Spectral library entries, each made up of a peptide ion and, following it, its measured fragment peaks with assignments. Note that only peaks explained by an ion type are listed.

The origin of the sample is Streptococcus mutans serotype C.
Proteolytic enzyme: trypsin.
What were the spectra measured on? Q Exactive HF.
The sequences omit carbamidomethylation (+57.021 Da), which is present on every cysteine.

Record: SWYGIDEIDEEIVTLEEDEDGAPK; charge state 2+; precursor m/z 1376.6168
{244.165, 831} "y_2"
{245.077, 181} "int. DE"
{246.123, 391} "a_2"
{274.118, 809} "b_2"
{358.159, 134} "int. IDE"
{372.225, 589} "y_4"
{437.181, 191} "b_3"
{449.202, 361} "int. YGID"
{494.205, 458} "b_4"
{616.291, 213} "y_6"
{860.360, 196} "y_8"
{971.393, 165} "y_9-H2O"
{989.402, 477} "y_9"
{1102.476, 206} "y_10"
{1203.528, 999} "y_11"
{1302.611, 825} "y_12"
{1415.687, 368} "y_13"
{1788.795, 677} "y_16"
Confidence in the match: firm

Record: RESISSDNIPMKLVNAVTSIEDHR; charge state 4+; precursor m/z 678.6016
{201.123, 89} "int. SI"
{312.178, 778} "y_2"
{470.279, 85} "int. IPMK"
{486.268, 71} "b_4"
{556.246, 269} "y_4"
{573.300, 86} "b_5"
{660.341, 77} "b_6"
{669.328, 262} "y_5"
{683.389, 207} "int. PMKLVN"
{756.359, 453} "y_6"
{775.356, 433} "b_7"
{857.410, 999} "y_7"
{889.399, 946} "b_8"
{956.465, 93} "y_8"
{1002.488, 677} "b_9"
{1141.546, 88} "y_10"
Confidence in the match: firm

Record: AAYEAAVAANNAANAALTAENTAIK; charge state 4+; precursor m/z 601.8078
{173.093, 72} "int. TA"
{186.088, 377} "int. AN"
{207.113, 71} "int. AY-CO"
{229.094, 60} "int. NN"
{235.109, 81} "int. AY"
{257.124, 367} "int. AAN"
{260.195, 60} "y_2"
{265.118, 64} "int. YE-CO"
{272.125, 70} "int. EAA"
{293.113, 199} "int. YE"
{328.160, 67} "int. AANA"
{364.150, 302} "int. AYE"
{435.184, 182} "b_4"
{478.229, 73} "a_5"
{506.225, 248} "b_5"
{546.325, 208} "y_5"
{577.262, 510} "b_6"
{675.366, 500} "y_6"
{676.339, 394} "b_7"
{746.411, 611} "y_7"
{847.451, 999} "y_8"
{942.518, 89} "y_9-H2O"
{960.544, 457} "y_9"
{1013.565, 80} "y_10-H2O"
{1031.571, 203} "y_10"
{1102.610, 81} "y_11"
Confidence in the match: firm